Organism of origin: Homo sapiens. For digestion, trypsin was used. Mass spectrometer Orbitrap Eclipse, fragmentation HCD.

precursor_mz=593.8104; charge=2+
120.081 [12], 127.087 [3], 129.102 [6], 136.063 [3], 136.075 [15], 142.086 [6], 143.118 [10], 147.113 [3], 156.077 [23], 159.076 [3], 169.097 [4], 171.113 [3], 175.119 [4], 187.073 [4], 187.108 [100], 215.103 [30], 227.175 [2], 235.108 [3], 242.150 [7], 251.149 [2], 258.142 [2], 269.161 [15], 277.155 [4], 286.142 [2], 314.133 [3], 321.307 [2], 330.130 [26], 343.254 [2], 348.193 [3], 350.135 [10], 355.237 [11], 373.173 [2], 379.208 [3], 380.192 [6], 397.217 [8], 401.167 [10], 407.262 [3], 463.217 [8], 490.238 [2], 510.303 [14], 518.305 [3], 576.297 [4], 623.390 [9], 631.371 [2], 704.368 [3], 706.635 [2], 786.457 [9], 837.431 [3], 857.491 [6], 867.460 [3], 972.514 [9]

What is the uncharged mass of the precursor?
The value is 1185.606 Da, the product of (m/z − 1.00728) and 2.

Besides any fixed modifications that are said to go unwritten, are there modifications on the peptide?
None.

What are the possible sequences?
#1 DVDAYLLQLH, probability 99%

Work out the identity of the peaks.
156.077 -> y1 | 269.161 -> y2 | 397.217 -> y3 | 510.303 -> y4 | 623.390 -> y5 | 786.457 -> y6 | 857.491 -> y7 | 972.514 -> y8 | 215.103 -> b2 | 330.130 -> b3 | 401.167 -> b4 | 251.149 -> y2-H2O | 379.208 -> y3-H2O | 380.192 -> y3-NH3 | 187.108 -> a2 | 373.173 -> a4 | 159.076 -> internal DA-CO | 187.073 -> internal DA | 227.175 -> internal LL | 235.108 -> internal AY | 242.150 -> internal LQ | 277.155 -> internal YL | 286.142 -> internal VDA | 348.193 -> internal AYL | 350.135 -> internal DAY | 463.217 -> internal DAYL | 136.075 -> imm. Y

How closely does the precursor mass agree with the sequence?
The error is +2.7 ppm relative to the theoretical m/z of 593.8088.

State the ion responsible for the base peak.
m/z 187.108 is labelled a2, which refers to the first 2 residues (DV), charge 1+, minus CO.

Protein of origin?
KATNB1-like protein 1 (KATNBL1, Q9H079), residues 295 to 304.

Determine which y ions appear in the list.
y1, y2, y3, y4, y5, y6, y7 and y8.